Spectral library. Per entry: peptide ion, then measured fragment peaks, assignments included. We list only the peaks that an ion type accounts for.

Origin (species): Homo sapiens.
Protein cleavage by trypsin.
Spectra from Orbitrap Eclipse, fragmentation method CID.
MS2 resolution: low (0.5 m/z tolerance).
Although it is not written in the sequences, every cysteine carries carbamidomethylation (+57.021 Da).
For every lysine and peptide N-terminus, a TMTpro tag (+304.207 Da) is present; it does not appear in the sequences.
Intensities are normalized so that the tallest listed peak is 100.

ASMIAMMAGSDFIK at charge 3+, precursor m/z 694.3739
451.4 100 y1
452.4 8 y1 13C
556.4 27 b8^2
564.5 27 y2
565.6 11 y2 13C
584.9 19 b9^2
628.3 10 b10^2
711.6 8 y3
750.5 13 b12-H2O^2 or a5
759.4 48 b12^2
778.4 8 b5
816.0 51 b13^2
909.6 7 b6
1040.6 6 b7
1111.6 8 b8
Estimated confidence: 0.99